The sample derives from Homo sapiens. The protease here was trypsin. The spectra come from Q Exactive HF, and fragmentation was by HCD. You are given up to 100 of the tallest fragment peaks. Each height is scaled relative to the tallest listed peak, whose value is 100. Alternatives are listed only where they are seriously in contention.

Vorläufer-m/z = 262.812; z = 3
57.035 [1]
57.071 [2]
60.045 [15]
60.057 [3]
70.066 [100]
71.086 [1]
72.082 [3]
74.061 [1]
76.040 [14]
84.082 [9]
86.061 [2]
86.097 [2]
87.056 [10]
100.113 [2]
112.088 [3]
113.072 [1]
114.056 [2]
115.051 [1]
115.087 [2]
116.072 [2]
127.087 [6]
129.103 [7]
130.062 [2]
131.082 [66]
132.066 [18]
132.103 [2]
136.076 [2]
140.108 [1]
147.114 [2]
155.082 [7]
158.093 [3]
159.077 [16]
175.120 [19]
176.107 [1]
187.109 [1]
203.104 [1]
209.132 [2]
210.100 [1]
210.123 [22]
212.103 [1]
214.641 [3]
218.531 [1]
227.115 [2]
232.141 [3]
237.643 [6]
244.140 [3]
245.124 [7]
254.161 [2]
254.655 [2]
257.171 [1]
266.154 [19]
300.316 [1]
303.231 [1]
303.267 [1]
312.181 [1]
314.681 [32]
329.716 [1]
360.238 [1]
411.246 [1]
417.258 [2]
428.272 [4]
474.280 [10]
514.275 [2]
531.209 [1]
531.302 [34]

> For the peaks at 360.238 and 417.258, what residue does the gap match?
A residue mass of 57.021, that of glycine (G), matches the observed gap of 57.020.

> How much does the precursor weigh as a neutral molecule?
The calculation (m/z − 1.00728) × 3 returns 785.414 Da.

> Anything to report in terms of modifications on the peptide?
Modifications to report: none.

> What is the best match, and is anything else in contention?
SAPGGGGKR
Confidence: 99%

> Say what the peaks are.
a1 60.045
P immonium 70.066
K-NH3 immonium 84.082
int GG-CO 87.056
R-NH3 immonium 112.088
int GG 115.051
int PG-CO 127.087
a2 131.082
int PG 155.082
y1-NH3 158.093
b2 159.077
y1 175.120
y4^2+ 209.132
y7^3+ 210.123
int PGG 212.103
y5^2+ 237.643
y6^2+ 266.154
y7^2+ 314.681
y3 360.238
y4 417.258
y5 474.280
y6-NH3 514.275
y6 531.302